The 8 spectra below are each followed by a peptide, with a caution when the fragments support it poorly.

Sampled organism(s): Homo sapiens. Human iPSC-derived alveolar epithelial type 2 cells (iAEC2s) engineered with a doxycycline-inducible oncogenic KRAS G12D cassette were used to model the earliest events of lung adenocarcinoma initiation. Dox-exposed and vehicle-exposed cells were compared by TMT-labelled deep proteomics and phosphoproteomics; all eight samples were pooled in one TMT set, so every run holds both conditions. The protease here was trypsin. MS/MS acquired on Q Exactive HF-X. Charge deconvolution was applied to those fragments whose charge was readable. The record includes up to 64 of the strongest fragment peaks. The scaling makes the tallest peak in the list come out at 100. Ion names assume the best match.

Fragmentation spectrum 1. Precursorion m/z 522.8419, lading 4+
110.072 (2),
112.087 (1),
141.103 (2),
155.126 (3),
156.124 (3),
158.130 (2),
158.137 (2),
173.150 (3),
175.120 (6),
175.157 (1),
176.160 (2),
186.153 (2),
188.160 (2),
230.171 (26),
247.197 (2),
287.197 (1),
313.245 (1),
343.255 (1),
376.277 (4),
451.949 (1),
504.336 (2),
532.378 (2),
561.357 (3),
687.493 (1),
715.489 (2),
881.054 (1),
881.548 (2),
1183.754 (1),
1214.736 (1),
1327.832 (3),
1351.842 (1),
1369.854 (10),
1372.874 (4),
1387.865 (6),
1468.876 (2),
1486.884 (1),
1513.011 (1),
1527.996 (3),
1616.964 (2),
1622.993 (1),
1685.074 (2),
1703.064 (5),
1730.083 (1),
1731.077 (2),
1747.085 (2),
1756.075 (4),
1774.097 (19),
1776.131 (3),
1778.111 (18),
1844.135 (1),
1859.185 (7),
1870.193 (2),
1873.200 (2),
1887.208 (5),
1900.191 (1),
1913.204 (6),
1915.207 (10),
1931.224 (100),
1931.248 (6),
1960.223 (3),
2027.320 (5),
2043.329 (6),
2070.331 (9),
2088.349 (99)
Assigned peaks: 175.120 is y1 | 532.378 is y2 | 1372.874 is y8 | 715.489 is b3 | 687.493 is a3 | 112.087 is Imm-R-NH3 | 230.171 is intact tag
Possible sequences: {"[TMT6plex]-GAK[TMT6plex]PGVTK[TMT6plex]EK[TMT6plex]R at M+1": "55%", "something unlisted": "45%"}

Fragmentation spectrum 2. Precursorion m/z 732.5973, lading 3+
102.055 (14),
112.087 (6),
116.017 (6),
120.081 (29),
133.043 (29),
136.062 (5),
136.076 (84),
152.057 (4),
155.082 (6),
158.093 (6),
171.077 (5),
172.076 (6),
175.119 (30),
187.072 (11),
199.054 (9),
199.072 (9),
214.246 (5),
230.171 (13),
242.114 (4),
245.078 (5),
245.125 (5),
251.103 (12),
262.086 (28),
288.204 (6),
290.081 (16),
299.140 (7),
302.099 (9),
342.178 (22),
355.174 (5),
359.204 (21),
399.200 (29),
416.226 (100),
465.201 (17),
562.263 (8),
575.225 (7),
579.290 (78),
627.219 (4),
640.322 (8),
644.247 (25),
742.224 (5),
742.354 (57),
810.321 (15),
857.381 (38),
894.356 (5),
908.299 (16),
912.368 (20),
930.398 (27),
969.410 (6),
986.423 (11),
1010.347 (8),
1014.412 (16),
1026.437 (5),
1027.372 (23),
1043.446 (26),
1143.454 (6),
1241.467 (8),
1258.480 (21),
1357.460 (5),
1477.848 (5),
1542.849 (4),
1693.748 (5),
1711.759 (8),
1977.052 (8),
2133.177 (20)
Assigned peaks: no ion series assigned
Possible sequences: not identified

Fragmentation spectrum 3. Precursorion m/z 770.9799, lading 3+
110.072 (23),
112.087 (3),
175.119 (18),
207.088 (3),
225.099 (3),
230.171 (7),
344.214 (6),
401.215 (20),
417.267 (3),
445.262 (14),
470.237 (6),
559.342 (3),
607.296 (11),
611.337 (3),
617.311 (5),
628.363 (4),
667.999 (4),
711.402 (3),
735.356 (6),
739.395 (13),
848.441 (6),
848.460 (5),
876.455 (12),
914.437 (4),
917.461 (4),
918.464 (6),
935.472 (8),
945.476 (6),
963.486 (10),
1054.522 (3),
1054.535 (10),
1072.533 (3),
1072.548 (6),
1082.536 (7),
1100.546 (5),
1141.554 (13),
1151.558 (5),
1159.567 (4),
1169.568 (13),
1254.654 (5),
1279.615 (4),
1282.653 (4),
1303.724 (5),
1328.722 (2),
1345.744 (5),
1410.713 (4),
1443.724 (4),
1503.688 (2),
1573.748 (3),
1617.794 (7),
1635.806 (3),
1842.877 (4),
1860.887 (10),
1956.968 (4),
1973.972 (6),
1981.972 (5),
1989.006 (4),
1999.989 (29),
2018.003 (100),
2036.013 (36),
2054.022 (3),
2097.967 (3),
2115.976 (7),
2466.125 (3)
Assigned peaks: 175.119 is y1 | 401.215 is y3 | 344.214 is b1 | 445.262 is b2 | 470.237 is y4-H3PO4 | 607.296 is y5-H3PO4 | 735.356 is y6-H3PO4 | 848.441 is y7-H3PO4 | 935.472 is y8-H3PO4 | 1072.533 is y9-H3PO4 | 611.337 is b4-H3PO4 | 739.395 is b5-H3PO4 | 876.455 is b6-H3PO4 | 417.267 is a2 | 110.072 is Imm-H | 112.087 is Imm-R-NH3 | 230.171 is intact tag
Possible sequences: {"[TMT6plex]-NTPS[Phospho]QHS[Phospho]HSIQHS[Phospho]PER": "60%", "[TMT6plex]-NTPS[Phospho]QHSHS[Phospho]IQHS[Phospho]PER": "30%"}
The doubt is over which residue is modified.

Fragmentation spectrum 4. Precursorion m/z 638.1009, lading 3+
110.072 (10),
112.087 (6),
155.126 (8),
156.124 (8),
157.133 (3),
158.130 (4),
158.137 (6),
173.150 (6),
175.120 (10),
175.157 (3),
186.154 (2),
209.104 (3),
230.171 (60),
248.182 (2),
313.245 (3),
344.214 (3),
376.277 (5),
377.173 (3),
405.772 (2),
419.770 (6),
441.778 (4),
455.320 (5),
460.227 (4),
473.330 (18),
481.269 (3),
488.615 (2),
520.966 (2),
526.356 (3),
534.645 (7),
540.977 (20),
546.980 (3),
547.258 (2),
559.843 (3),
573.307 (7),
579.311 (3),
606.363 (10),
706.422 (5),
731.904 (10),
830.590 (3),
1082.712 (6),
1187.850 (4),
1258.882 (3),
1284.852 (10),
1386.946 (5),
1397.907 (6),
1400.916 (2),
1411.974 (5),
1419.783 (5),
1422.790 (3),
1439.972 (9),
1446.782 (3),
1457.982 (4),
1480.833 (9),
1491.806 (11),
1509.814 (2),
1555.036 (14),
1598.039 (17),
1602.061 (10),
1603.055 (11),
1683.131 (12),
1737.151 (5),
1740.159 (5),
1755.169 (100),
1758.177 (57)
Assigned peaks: 376.277 is y1 | 473.330 is y2 | 830.590 is y3 | 1187.850 is y4 | 1258.882 is y5 | 1386.946 is y7 | 1457.982 is y8 | 1555.036 is y9 | 455.320 is b2 | 526.356 is b3 | 1082.712 is b7 | 1439.972 is b8 | 1411.974 is a8 | 230.171 is intact tag
Possible sequences: {"[TMT6plex]-KPAGAAK[TMT6plex]K[TMT6plex]PK[TMT6plex]": "60%", "K[TMT6plex]PAGAAK[TMT6plex]K[TMT6plex]PK[TMT6plex]": "30%"}
The doubt is over which residue is modified.

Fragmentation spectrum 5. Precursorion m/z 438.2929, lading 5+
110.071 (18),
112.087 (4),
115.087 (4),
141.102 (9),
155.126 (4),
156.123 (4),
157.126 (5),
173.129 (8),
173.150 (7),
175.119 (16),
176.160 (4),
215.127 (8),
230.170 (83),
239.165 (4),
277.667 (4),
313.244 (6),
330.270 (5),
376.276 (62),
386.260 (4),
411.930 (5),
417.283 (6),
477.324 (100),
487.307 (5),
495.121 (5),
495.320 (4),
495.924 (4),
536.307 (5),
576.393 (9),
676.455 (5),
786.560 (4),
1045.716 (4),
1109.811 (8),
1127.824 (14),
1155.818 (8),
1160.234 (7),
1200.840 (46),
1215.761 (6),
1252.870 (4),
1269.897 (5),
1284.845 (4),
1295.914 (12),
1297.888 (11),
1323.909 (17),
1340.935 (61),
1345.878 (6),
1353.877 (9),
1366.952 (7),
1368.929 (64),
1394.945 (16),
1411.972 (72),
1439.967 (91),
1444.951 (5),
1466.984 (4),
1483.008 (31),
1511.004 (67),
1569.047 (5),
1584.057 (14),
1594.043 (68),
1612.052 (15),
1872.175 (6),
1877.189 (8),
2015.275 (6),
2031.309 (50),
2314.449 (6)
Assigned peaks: no ion series assigned
Possible sequences: no peptide assigned

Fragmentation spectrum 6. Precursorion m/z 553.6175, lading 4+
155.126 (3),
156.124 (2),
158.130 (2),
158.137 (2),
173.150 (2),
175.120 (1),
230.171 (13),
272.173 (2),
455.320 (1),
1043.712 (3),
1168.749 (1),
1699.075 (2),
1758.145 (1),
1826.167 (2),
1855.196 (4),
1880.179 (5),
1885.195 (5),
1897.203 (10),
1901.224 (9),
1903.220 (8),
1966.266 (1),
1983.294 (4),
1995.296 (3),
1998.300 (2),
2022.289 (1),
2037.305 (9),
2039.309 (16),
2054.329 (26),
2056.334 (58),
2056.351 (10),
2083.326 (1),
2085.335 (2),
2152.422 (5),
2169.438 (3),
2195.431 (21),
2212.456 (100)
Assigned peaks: 175.120 is y1 | 272.173 is y2 | 1043.712 is y5 | 455.320 is b2 | 1168.749 is b6 | 230.171 is intact tag
Possible sequences: {"K[TMT6plex]PLNK[TMT6plex]EGK[TMT6plex]K[TMT6plex]PR": "50%", "[TMT6plex]-KPLNK[TMT6plex]EGK[TMT6plex]K[TMT6plex]PR": "25%", "something unlisted": "25%"}
The doubt is over which residue is modified.

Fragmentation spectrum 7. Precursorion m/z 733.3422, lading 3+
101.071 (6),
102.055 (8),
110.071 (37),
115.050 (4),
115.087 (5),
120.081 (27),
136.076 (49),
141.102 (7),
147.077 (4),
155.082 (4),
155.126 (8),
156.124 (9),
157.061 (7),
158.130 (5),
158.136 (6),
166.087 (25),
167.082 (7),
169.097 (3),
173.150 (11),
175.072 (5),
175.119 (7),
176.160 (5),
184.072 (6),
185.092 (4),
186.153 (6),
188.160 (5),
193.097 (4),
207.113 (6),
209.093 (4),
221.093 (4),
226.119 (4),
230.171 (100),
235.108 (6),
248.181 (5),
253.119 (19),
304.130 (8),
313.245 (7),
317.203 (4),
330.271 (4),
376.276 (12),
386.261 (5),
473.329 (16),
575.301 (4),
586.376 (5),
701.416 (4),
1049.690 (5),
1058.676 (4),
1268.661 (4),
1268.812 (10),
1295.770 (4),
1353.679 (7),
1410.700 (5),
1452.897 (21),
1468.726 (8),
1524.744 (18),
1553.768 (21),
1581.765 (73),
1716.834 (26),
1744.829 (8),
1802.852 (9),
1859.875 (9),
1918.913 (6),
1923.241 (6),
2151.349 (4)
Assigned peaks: 166.087 is y1 | 253.119 is y2 | 317.203 is b1 | 575.301 is b4 | 1353.679 is b11 | 1410.700 is b12 | 1524.744 is b14 | 1581.765 is b15 | 1744.829 is b16 | 235.108 is y2-H2O | 1553.768 is a15 | 1716.834 is a16 | 120.081 is Imm-F | 136.076 is Imm-Y | 230.171 is intact tag
Possible sequences: {"[TMT6plex]-SNSGPYR[Dimethyl]GGYGGGGGYGGSSF": "35%", "something unlisted": "65%"}

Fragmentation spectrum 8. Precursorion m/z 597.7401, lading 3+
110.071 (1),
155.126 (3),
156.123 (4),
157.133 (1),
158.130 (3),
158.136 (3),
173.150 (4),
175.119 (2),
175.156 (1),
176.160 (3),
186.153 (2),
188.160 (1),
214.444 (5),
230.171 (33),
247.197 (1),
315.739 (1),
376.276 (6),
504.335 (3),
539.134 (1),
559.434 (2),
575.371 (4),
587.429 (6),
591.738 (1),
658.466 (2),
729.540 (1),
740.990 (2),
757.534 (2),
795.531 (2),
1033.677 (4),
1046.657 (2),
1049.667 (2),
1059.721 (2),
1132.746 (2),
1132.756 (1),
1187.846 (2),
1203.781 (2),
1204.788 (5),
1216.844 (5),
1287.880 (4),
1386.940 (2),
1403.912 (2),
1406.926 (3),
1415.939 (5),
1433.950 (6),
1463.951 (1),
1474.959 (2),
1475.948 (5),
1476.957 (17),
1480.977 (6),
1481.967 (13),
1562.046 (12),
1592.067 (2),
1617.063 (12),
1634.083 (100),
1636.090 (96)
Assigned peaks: 376.276 is y1 | 504.335 is y2 | 575.371 is y3 | 1033.677 is y5 | 1132.746 is y6 | 1203.781 is y7 | 587.429 is b1 | 658.466 is b2 | 757.534 is b3 | 559.434 is a1 | 729.540 is a3 | 230.171 is intact tag | 1204.788 is y7 isotope
Possible sequences: {"[TMT6plex]-K[TMT6plex]AVTK[TMT6plex]AQK[TMT6plex] at M+1": "90%"}